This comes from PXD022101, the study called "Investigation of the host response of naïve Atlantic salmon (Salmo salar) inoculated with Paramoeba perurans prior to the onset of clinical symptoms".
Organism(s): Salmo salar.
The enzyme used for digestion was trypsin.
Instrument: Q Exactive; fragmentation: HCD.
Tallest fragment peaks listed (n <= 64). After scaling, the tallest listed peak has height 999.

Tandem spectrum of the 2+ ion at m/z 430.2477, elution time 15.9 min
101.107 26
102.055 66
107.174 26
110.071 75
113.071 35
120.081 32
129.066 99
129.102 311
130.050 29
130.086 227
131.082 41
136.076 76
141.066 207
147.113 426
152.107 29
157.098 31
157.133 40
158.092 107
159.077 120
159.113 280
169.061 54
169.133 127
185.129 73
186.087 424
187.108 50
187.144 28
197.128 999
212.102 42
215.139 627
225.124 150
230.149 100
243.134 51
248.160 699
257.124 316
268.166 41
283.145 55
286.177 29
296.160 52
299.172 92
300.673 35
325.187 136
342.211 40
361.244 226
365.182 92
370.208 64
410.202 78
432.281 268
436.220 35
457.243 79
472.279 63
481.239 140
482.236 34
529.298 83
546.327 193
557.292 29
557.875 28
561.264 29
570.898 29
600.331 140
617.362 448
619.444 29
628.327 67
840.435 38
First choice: ELANAITK
Assignment confidence: 0.99
Other candidates: none
Matched intensity: 63%
Protein: Inter-alpha-trypsin inhibitor heavy chain H3 isoform X1 (LOC106583443, A0A1S3P657)
Position in protein: 194-201
Precursor neutral mass: 858.481 Da
Stretches of unproven order: E1-L2
What each peak is:
147.113 y1+ +K
248.160 y2+ +T
361.244 y3+ +I
432.281 y4+ +A
546.327 y5+ +N
617.362 y6+ +A
243.134 b2+ +EL
129.102 y1-H2O+
130.086 y1-NH3+
230.149 y2-H2O+
529.298 y5-NH3+
600.331 y6-NH3+
300.673 y6-NH3++
225.124 b2-H2O+
296.160 b3-H2O+
410.202 b4-H2O+
481.239 b5-H2O+
102.055 a1+
215.139 a2+
286.177 a3+
157.133 internal LA-CO
158.092 internal AN-CO
185.129 internal LA
186.087 internal AN
257.124 internal ANA
299.172 internal LAN
370.208 internal LANA
101.107 K immonium